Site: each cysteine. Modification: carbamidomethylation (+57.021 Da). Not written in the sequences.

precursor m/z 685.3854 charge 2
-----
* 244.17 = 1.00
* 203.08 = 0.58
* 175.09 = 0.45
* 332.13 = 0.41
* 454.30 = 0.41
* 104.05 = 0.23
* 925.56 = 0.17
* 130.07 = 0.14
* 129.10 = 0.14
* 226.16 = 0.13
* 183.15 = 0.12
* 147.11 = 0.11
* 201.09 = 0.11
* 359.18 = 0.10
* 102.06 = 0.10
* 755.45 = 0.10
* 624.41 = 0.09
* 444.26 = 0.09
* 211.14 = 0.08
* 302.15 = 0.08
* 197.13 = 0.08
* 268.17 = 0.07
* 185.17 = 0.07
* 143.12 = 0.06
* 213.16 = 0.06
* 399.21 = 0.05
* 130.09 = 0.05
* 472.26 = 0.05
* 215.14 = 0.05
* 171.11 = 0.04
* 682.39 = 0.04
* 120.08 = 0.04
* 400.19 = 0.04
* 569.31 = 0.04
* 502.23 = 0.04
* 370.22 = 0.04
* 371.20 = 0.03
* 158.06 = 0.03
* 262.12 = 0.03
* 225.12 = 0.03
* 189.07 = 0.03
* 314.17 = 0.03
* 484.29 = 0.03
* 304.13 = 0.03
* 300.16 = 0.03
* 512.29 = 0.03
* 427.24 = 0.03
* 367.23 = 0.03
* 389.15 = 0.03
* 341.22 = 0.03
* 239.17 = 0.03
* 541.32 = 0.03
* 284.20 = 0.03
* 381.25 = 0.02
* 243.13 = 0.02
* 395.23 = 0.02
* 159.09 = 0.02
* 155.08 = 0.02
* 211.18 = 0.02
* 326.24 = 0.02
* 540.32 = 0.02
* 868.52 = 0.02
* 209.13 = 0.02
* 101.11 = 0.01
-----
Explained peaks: Imm-K (101.11), Imm-E (102.06), Imm-M (104.05), y1-H2O+ (129.10), y1-NH3+ (130.09), internal IG-CO (143.12), y1+ (147.11), internal IG (171.11), a2+ (175.09), internal IP-CO (183.15), internal MG (189.07), internal AE (201.09), b2+ (203.08), internal IP (211.14), internal EI-CO (215.14), internal EI-H2O (225.12), y2-H2O+ (226.16), internal EI (243.13), y2+ (244.17), internal GIP (268.17), internal IGI (284.20), internal EIG (300.16), internal GIM (302.15), a3+ (304.13), internal AEI (314.17), b3+ (332.13), internal GIMG (359.18), internal AEIG (371.20), internal GIPI (381.25), internal MGIP (399.21), y4+ (454.30), b5+ (502.23), y6+ (624.41), y7+ (755.45), y8+ (868.52), y9+ (925.56)
Interpretation: MAEIGIMGIPIPK
Estimated confidence: 0.99
Could also be: none close
Modifications: none
Precursor error: +3.9 ppm
Intensity explained: 82%
Bonds covered: 9 of 12
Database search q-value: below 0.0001

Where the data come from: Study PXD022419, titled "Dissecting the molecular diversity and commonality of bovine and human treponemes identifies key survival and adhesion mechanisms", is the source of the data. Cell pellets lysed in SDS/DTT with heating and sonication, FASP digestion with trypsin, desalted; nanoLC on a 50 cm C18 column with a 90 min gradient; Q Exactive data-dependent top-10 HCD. The sample: material: cell pellet. Digested with trypsin. Tandem mass spectra were obtained on Q Exactive.